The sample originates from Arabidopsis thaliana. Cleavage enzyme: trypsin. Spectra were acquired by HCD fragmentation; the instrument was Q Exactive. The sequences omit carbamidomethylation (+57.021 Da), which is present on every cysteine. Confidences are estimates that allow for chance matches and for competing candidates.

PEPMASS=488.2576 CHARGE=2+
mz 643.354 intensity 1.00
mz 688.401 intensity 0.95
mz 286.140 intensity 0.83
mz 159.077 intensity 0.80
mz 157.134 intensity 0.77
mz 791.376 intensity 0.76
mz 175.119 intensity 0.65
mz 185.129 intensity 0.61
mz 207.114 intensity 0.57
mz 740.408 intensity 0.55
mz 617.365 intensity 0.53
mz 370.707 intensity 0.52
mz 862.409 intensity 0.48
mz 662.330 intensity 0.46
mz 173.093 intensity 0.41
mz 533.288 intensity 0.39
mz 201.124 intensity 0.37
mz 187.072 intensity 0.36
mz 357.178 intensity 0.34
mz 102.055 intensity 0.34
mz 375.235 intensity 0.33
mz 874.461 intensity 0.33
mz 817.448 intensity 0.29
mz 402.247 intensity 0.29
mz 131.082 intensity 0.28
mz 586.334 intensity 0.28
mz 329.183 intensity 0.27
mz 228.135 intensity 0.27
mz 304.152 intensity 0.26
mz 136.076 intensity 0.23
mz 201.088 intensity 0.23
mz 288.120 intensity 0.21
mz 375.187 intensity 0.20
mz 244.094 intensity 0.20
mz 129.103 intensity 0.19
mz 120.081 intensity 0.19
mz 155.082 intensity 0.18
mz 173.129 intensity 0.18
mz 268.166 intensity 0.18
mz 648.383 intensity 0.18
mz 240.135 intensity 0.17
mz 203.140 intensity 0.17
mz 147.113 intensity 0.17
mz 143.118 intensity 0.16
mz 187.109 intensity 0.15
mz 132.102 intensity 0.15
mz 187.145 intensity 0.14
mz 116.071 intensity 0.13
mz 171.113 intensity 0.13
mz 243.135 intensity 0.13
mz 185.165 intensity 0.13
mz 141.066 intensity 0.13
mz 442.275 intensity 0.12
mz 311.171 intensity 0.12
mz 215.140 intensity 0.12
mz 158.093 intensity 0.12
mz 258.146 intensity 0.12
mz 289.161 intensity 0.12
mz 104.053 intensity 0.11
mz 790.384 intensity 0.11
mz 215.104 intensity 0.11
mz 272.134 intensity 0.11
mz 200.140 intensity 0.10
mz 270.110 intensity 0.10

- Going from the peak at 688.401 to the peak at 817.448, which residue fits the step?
  The distance between the peaks is 129.047, which fits the residue mass of glutamate (E), 129.043.

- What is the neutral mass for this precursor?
  Applying (m/z − 1.00728) × 2 yields 974.501 Da.

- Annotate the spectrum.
  175.119 y1 +R; 375.235 y3 +SL; 617.365 y5 +EL; 688.401 y6 +A; 817.448 y7 +E; 874.461 y8 +G; 159.077 b2 +TG; 288.120 b3 +E; 158.093 y1-NH3; 141.066 b2-H2O; 270.110 b3-H2O; 131.082 a2; 102.055 imm(E)

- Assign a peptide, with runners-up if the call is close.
  TGEAELSLR - 0.90

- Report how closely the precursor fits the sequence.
  The m/z should be 488.2589 in theory, so the error is -2.7 ppm.

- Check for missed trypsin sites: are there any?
  Zero missed sites.